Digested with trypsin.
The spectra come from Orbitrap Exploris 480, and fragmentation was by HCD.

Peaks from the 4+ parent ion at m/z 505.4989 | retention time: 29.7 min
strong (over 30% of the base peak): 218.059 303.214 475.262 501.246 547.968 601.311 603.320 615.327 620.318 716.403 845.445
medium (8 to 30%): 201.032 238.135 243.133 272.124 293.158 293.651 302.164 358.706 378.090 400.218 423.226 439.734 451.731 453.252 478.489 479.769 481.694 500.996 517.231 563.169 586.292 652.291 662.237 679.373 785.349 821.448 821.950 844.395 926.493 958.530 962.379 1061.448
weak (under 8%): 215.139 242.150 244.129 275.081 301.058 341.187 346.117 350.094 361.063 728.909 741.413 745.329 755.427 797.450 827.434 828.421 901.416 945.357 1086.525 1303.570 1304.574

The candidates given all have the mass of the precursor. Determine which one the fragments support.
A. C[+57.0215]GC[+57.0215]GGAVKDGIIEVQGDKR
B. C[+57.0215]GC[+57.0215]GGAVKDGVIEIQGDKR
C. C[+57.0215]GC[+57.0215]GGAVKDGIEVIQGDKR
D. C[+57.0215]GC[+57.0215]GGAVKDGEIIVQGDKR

Answer: B
Tally of matched b and y ions: 19 for A, 28 for B, 23 for C and 19 for D.

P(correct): 99%
What each peak is: 303.214 [y2 +KR], 475.262 [y4 +GD], 238.135 [y4^2], 603.320 [y5 +Q], 302.164 [y5^2], 716.403 [y6 +I], 358.706 [y6^2], 845.445 [y7 +E], 423.226 [y7^2], 958.530 [y8 +I], 479.769 [y8^2], 615.327 [y11^2 +DGV], 679.373 [y12^2 +K], 453.252 [y12^3], 728.909 [y13^2 +V], 821.448 [y16^2 +GGA], 547.968 [y16^3], 601.311 [y17^3 +C[+57.0215]], 620.318 [y18^3 +G], 218.059 [b2 +C[+57.0215]G], 378.090 [b3 +C[+57.0215]], 563.169 [b6 +GGA], 662.237 [b7 +V], 962.379 [b10 +KDG], 481.694 [b10^2], 1061.448 [b11 +V], 1303.570 [b13 +IE], 652.291 [b13^2], 586.292 [y5-NH3], 293.158 [y5-H2O^2], 293.651 [y5-NH3^2], 827.434 [y7-H2O], 828.421 [y7-NH3], 755.427 [y14-H2O^2], 945.357 [b10-NH3], 350.094 [a3], 500.996 [parent-H2O^4], 501.246 [parent-NH3^4], 215.139 [internal IE-CO], 242.150 [internal IQ], 243.133 [internal IE], 244.129 [internal KD], 272.124 [internal DGV], 275.081 [internal GC[+57.0215]G], 346.117 [internal C[+57.0215]GGA], 400.218 [internal VKDG], 821.950 [y16^2 isotope], 1304.574 [b13 isotope]